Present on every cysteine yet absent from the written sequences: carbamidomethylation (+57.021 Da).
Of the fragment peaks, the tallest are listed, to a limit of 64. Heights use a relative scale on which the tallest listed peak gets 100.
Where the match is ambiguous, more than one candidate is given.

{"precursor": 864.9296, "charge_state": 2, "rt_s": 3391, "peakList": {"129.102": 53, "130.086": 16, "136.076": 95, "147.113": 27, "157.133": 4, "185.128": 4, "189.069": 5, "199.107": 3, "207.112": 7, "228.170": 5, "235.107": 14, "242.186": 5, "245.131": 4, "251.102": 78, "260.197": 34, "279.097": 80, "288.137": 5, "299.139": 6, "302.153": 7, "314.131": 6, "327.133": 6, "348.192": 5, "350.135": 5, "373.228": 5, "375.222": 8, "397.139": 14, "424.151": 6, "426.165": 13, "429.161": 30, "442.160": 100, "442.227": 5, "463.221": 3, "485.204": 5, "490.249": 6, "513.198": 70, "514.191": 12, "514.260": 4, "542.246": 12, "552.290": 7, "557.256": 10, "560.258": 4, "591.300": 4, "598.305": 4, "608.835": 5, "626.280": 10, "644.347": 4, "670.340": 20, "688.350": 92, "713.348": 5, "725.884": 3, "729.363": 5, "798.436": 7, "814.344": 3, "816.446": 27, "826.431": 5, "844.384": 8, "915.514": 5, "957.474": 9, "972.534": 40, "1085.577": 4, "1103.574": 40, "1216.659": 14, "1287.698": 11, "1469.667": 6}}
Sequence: DYYAIMGVKPTDDLK
Est. probability: 0.99
PTMs: none
Precursor mass error: +0.4 ppm
Share of listed intensity explained: 90%
Bonds covered: 13 of 14
Protein match: Curved DNA-binding protein (cbpA, Q7AFV7)
Neutral mass: 1727.845 Da
Residues the ladder does not order: D1-Y2
Marked peaks:
m/z 442.16: b(3)
m/z 136.08: imm Y
m/z 688.35: y(6)
m/z 279.10: b(2)
m/z 251.10: a(2)
m/z 513.20: b(4)
m/z 129.10: y(1)-H2O
m/z 1103.57: y(10)
m/z 972.53: y(9)
m/z 260.20: y(2)
m/z 429.16: internal PTDD
m/z 147.11: y(1)
m/z 816.45: y(7)
m/z 670.34: y(6)-H2O
m/z 130.09: y(1)-NH3
m/z 235.11: internal YA
m/z 1216.66: y(11)
m/z 542.25: internal PTDDL
m/z 1287.70: y(12)
m/z 626.28: b(5)
m/z 375.22: y(3)
m/z 552.29: y(10)++
m/z 302.15: internal IMG
m/z 207.11: internal YA-CO
m/z 798.44: y(7)-H2O
m/z 490.25: y(4)
m/z 327.13: internal YY
m/z 1469.67: b(13)
m/z 424.15: b(3)-H2O
m/z 299.14: internal YY-CO
m/z 915.51: y(8)
m/z 485.20: a(4)
m/z 442.23: internal KPTD
m/z 348.19: internal YAI
m/z 242.19: y(2)-H2O
m/z 189.07: internal MG
m/z 288.14: internal MGV
m/z 608.84: y(11)++
m/z 228.17: internal VK
m/z 157.13: internal AI-CO
m/z 644.35: y(12)++
m/z 591.30: y(5)
m/z 185.13: internal AI
m/z 245.13: internal IM
m/z 814.34: b(7)
m/z 725.88: y(13)++
m/z 199.11: internal PT

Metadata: The sample comes from Escherichia coli. The protease here was trypsin. The instrument in this experiment was Q Exactive; ions were fragmented by HCD.